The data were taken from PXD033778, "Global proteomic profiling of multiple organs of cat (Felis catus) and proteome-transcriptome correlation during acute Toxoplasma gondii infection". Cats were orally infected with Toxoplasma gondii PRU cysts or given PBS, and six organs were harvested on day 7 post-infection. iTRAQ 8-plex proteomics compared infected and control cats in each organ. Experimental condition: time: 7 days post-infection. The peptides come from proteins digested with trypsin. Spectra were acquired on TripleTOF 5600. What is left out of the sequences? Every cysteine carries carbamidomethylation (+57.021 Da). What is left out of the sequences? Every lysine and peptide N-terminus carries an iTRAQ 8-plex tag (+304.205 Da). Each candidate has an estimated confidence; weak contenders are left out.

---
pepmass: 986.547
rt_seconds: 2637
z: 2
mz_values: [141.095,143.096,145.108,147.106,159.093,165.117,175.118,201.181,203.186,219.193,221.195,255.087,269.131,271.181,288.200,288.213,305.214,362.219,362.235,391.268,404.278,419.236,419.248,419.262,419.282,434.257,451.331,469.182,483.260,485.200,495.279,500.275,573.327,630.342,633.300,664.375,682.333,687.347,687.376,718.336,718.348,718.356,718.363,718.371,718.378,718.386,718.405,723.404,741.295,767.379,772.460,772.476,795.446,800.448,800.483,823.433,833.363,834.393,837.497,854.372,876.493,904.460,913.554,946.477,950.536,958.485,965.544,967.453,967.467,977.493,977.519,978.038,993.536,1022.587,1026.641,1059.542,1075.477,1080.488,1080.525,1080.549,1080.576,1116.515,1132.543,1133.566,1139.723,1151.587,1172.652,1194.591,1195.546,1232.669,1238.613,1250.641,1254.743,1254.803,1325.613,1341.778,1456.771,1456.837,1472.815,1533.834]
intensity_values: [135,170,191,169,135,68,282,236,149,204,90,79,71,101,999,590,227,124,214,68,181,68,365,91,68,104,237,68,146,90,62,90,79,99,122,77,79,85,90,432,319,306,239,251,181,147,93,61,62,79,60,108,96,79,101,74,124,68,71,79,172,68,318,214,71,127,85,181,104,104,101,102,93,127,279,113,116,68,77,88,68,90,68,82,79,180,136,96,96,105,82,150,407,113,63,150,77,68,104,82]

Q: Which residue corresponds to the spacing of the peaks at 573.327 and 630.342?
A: gap=57.015; residue=glycine (G); residue mass=57.021

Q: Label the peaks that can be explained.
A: {"288.200": "y2", "1254.743": "b11", "913.554": "b8", "718.356": "y6", "175.118": "y1", "1026.641": "b9", "305.214": "cleaved tag", "362.235": "b1", "946.477": "y8", "1341.778": "b12", "483.260": "y4-NH3", "1172.652": "y10", "1059.542": "y9", "1472.815": "b13", "978.038": "parent-NH3++", "271.181": "y2-NH3", "630.342": "b5", "419.262": "b2", "500.275": "y4", "687.376": "b6", "573.327": "b4", "800.448": "b7", "1139.723": "b10", "1456.771": "y14", "772.460": "a7"}

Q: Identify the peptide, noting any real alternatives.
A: GGPGGGLIIIDSMPDIR [99%]

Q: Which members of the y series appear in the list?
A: y1, y2, y4, y6, y8, y9, y10 and y14.

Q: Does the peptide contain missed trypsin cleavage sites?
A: No missed sites.